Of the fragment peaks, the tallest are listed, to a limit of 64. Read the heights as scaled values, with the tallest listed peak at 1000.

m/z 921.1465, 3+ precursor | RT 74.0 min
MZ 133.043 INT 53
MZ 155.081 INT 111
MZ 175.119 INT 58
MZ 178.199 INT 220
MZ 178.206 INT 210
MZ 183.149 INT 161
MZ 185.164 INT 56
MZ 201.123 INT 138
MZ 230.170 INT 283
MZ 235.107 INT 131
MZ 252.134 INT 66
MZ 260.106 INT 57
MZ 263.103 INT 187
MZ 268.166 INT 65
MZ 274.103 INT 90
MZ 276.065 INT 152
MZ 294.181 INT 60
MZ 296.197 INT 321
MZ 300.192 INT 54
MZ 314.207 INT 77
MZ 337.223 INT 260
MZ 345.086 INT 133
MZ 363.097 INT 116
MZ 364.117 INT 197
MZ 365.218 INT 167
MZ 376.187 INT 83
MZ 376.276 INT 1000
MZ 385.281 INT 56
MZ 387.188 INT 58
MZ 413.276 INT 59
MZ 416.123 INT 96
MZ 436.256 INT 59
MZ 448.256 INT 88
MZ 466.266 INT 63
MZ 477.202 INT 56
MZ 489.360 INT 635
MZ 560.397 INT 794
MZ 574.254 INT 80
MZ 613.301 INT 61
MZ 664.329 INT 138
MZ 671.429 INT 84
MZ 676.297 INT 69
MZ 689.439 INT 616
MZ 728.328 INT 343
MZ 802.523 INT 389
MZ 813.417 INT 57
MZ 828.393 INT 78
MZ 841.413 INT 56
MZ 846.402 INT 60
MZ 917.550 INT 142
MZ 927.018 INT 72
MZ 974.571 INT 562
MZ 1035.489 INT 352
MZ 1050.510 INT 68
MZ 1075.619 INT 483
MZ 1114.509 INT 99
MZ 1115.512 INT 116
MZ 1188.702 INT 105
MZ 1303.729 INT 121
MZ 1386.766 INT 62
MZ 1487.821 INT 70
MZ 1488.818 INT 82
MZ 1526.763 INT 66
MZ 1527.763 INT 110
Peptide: LSLVC(+57.02)DSAP(+15.99)GPITMDLTGDLEALK(+229.16) (likely); else LSLVC(+57.02)DSAPGPITM(+15.99)DLTGDLEALK(+229.16) (unlikely)
Too few site-determining ions to place the modification firmly.
Source protein: Rho GDP-dissociation inhibitor 2 (Arhgdib, Q61599); Protein positions: 71-94; Protein's organism: Mus musculus
Fragment assignments (first sequence):
MZ 133.043 INT 53 (imm. C(cam))
MZ 155.081 INT 111 (internal-GP)
MZ 175.119 INT 58 (unknown)
MZ 178.199 INT 220 (unknown)
MZ 178.206 INT 210 (unknown)
MZ 183.149 INT 161 (unknown)
MZ 185.164 INT 56 (unknown)
MZ 201.123 INT 138 (b2)
MZ 230.170 INT 283 (whole tag)
MZ 235.107 INT 131 (unknown)
MZ 252.134 INT 66 (unknown)
MZ 260.106 INT 57 (internal-VC(+57.02))
MZ 263.103 INT 187 (unknown)
MZ 268.166 INT 65 (internal-GPI)
MZ 274.103 INT 90 (internal-DSA)
MZ 276.065 INT 152 (internal-C(+57.02)D)
MZ 294.181 INT 60 (unknown)
MZ 296.197 INT 321 (b3-H2O)
MZ 300.192 INT 54 (internal-SLV)
MZ 314.207 INT 77 (b3)
MZ 337.223 INT 260 (unknown)
MZ 345.086 INT 133 (internal-C(+57.02)DS-H2O)
MZ 363.097 INT 116 (internal-C(+57.02)DS)
MZ 364.117 INT 197 (unknown)
MZ 365.218 INT 167 (unknown)
MZ 376.187 INT 83 (unknown)
MZ 376.276 INT 1000 (y1)
MZ 385.281 INT 56 (a4)
MZ 387.188 INT 58 (internal-DLTG)
MZ 413.276 INT 59 (b4)
MZ 416.123 INT 96 (unknown)
MZ 436.256 INT 59 (unknown)
MZ 448.256 INT 88 (unknown)
MZ 466.266 INT 63 (unknown)
MZ 477.202 INT 56 (unknown)
MZ 489.360 INT 635 (y2)
MZ 560.397 INT 794 (y3)
MZ 574.254 INT 80 (unknown)
MZ 613.301 INT 61 (internal-P(+15.99)GPITM)
MZ 664.329 INT 138 (unknown)
MZ 671.429 INT 84 (y4-H2O)
MZ 676.297 INT 69 (unknown)
MZ 689.439 INT 616 (y4)
MZ 728.328 INT 343 (unknown)
MZ 802.523 INT 389 (y5)
MZ 813.417 INT 57 (unknown)
MZ 828.393 INT 78 (b8-H2O)
MZ 841.413 INT 56 (unknown)
MZ 846.402 INT 60 (b8)
MZ 917.550 INT 142 (y6)
MZ 927.018 INT 72 (unknown)
MZ 974.571 INT 562 (y7)
MZ 1035.489 INT 352 (unknown)
MZ 1050.510 INT 68 (unknown)
MZ 1075.619 INT 483 (y8)
MZ 1114.509 INT 99 (unknown)
MZ 1115.512 INT 116 (unknown)
MZ 1188.702 INT 105 (y9)
MZ 1303.729 INT 121 (y10)
MZ 1386.766 INT 62 (unknown)
MZ 1487.821 INT 70 (unknown)
MZ 1488.818 INT 82 (unknown)
MZ 1526.763 INT 66 (unknown)
MZ 1527.763 INT 110 (unknown)

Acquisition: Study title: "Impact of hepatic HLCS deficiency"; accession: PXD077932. Sample from Mus musculus. The sample: run type: fraction series; material: liver; genotype: Hlcs floxed; time: 24 h fasted; tmt mix: eGFP-injected control and iCre-injected Hlcs liver knockout; fraction: 15. Digestion enzyme: trypsin. MS2 spectra: HCD, acquired on Orbitrap Fusion Lumos.